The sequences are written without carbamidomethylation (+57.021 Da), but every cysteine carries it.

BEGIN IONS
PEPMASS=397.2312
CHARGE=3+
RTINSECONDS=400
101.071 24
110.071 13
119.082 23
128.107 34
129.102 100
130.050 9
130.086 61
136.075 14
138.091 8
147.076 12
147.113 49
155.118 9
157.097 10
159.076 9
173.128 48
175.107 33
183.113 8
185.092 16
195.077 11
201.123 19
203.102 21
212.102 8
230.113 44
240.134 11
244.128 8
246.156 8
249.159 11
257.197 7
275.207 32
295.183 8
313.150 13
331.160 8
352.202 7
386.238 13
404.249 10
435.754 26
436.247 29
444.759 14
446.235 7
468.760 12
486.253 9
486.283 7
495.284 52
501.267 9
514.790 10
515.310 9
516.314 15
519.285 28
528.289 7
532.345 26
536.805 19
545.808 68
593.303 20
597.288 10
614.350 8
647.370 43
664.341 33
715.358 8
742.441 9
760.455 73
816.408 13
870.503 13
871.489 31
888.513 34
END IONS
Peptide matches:
1. VTTQIDKEKK (prob. 99%)
PTMs: none
Precursor mass error: +0.3 ppm
Share of listed intensity explained: 72%
Backbone bonds with an ion: 9 of 9
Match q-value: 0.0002
Protein match: STE20-like serine/threonine-protein kinase (SLK, Q9H2G2)
Residues: 675-684
Species: Homo sapiens
Measured neutral mass: 1188.672 Da
Order taken from the database: none
Annotation: 147.113 [y1], 275.207 [y2], 404.249 [y3], 532.345 [y4], 647.370 [y5], 760.455 [y6], 888.513 [y7], 444.759 [y7^2+], 495.284 [y8^2+], 545.808 [y9^2+], 201.123 [b2], 129.102 [y1-H2O], 130.086 [y1-NH3], 257.197 [y2-H2O], 386.238 [y3-H2O], 742.441 [y6-H2O], 870.503 [y7-H2O], 871.489 [y7-NH3], 435.754 [y7-H2O^2+], 436.247 [y7-NH3^2+], 486.283 [y8-H2O^2+], 536.805 [y9-H2O^2+], 183.113 [b2-H2O], 173.128 [a2], 175.107 [int TT-CO], 185.092 [int TT-H2O], 203.102 [int TT], 212.102 [int TQ-H2O], 230.113 [int TQ], 244.128 [int DK], 313.150 [int TTQ-H2O], 331.160 [int TTQ], 486.253 [int IDKE], 501.267 [int DKEK], 101.071 [Imm-Q]

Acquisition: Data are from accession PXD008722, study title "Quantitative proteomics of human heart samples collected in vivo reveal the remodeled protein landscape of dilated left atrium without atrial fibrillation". Sample source (organism): Homo sapiens. Experimental condition: material: right atrium biopsy; clinical group: mitral valve regurgitation; fraction: 12. The peptides result from digestion with trypsin. Peptides were fragmented with HCD and the spectra were recorded on Q Exactive.